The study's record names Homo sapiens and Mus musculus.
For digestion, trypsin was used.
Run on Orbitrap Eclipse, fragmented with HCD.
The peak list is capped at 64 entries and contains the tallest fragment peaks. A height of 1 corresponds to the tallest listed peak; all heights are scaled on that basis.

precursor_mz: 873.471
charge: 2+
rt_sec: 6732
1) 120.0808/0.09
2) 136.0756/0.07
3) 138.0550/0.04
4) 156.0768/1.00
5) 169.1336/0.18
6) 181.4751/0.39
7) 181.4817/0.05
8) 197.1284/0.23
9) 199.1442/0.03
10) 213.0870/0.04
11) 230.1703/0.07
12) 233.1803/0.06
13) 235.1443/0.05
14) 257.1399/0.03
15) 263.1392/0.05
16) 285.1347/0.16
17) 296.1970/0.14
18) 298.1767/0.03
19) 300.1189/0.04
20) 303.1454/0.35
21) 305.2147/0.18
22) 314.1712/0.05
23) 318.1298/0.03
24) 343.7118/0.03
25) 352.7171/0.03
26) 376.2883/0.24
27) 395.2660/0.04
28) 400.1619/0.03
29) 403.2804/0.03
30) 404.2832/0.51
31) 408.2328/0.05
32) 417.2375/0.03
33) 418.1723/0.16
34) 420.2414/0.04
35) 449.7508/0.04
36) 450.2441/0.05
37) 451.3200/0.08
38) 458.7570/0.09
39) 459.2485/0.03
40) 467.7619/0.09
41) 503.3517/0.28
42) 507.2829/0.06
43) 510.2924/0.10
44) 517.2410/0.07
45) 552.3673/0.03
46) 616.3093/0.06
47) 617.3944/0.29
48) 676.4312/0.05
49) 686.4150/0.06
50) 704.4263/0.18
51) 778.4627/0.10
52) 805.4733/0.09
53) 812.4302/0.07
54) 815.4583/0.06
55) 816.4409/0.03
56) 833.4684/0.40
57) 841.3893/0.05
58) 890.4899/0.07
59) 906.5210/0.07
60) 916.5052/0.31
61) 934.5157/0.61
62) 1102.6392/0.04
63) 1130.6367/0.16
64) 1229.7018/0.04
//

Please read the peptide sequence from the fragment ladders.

From precursor m/z 873.471 and charge 2+, the neutral mass comes to 1744.927 Da.

y ions: C-terminus first, starting mass water plus a proton (19.018):
y1 156.0768: +137.0590 = H
y2 303.1454: +147.0686 = F
y3 418.1723: +115.0269 = D
y4 517.2410: +99.0687 = V
y5 616.3093: +99.0683 = V
y7 812.4302: +196.1209 = a gap that fits P + V (order open)
MH+ exceeds the last y ion by 933.50, corresponding to a gap that this step does not resolve

b ladder as read from the N-terminus, with a proton (1.007) as the base:
b1 404.2832: +403.2759 = V with the terminal +304.21
b2 503.3517: +99.0685 = V
b3 617.3944: +114.0427 = N
b4 704.4263: +87.0319 = S
b5 833.4684: +129.0421 = E
b6 934.5157: +101.0473 = T
b8 1130.6367: +196.1210 = a gap that fits P + V (order open)
b9 1229.7018: +99.0651 = V

These singly charged ions give only part of the sequence: (tmtpro)-VVNSET{196.1210}VVDFH.

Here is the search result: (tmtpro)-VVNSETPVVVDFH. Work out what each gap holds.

196.1210 Da is PV, whose residues add up to 196.121.
Its calculated mass is 1744.932 Da, and the precursor gives 1744.927.

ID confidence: high
Peak labels: 120.0808 [immonium F] | 156.0768 [y1] | 169.1336 [internal PV-28] | 197.1284 [internal PV] | 199.1442 [internal VV] | 285.1347 [y2-18] | 296.1970 [internal PVV] | 298.1767 [internal TPV] | 300.1189 [internal SET-18] | 303.1454 [y2] | 305.2147 [intact tag] | 314.1712 [internal VVD] | 318.1298 [internal SET] | 376.2883 [a1] | 395.2660 [internal PVVV] | 400.1619 [y3-18] | 404.2832 [b1] | 418.1723 [y3] | 503.3517 [b2] | 510.2924 [internal PVVVD] | 517.2410 [y4] | 616.3093 [y5] | 617.3944 [b3] | 676.4312 [a4] | 686.4150 [b4-18] | 704.4263 [b4] | 805.4733 [a5] | 812.4302 [y7] | 815.4583 [b5-18] | 816.4409 [b5-17] | 833.4684 [b5] | 906.5210 [a6] | 916.5052 [b6-18] | 934.5157 [b6] | 1102.6392 [a8] | 1130.6367 [b8] | 1229.7018 [b9]